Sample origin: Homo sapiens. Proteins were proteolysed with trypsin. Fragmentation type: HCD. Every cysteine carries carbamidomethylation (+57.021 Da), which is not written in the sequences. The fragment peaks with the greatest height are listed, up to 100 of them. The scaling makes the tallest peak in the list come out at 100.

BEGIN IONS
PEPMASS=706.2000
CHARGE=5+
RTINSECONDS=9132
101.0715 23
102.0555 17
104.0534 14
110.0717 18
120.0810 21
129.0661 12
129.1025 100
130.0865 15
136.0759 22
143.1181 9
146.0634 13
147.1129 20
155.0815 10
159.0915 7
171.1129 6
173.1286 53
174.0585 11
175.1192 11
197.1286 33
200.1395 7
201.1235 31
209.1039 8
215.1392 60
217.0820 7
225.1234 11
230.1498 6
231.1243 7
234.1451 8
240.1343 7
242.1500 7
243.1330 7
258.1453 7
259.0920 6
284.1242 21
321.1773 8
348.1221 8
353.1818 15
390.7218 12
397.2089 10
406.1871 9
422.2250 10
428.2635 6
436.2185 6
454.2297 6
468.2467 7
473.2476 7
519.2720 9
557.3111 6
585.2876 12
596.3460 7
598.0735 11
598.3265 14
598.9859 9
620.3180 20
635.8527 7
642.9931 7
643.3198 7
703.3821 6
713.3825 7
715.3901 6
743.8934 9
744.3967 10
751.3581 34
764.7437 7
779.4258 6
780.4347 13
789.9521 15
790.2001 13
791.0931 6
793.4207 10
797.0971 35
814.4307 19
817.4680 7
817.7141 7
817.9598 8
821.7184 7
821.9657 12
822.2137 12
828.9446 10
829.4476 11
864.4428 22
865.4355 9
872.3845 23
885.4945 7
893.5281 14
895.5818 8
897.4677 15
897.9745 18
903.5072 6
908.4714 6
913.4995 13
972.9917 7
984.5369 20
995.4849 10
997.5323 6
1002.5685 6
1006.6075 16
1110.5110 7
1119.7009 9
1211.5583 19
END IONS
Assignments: 147.1129 is y1+ +K, 234.1451 is y2+ +S, 321.1773 is y3+ +S, 422.2250 is y4+ +T, 585.2876 is y5+ +Y, 713.3825 is y6+ +K, 814.4307 is y7+ +T, 913.4995 is y8+ +V, 984.5369 is y9+ +A, 635.8527 is y12++ +GTK, 743.8934 is y14++ +SE, 793.4207 is y15++ +V, 828.9446 is y16++ +A, 897.4677 is y17++ +H, 764.7437 is y22+++, 797.0971 is y23+++ +P, 243.1330 is b2+ +EI, 129.1025 is y1-H2O+, 130.0865 is y1-NH3+, 225.1234 is b2-H2O+, 353.1818 is b3-H2O+, 454.2297 is b4-H2O+, 780.4347 is b7-H2O+, 390.7218 is b7-H2O++, 893.5281 is b8-H2O+, 1006.6075 is b9-H2O+, 102.0555 is a1+, 215.1392 is a2+, 240.1343 is int(AVS-H2O), 258.1453 is int(AVS), 284.1242 is int(PGE), 397.2089 is int(LPGE), 428.2635 is int(TAVR), 468.2467 is int(PGELA), 101.0715 is imm. Q, 110.0717 is imm. H, 136.0759 is imm. Y, 744.3967 is y14++ iso1, 829.4476 is y16++ iso1, 897.9745 is y17++ iso1
Sequence: EIQTAVRLLLPGELAKHAVSEGTKAVTKYTSSK at M+1, probability 90%
Elemental formula: C156H265N43O49 | Backbone bonds with an ion: 17 of 32 | Precursor neutral mass: 3525.964 Da (M+1 peak) | Residues whose order the peaks leave open: E1-I2, Q3-L10, G12-K16, S20-E21, G22-K24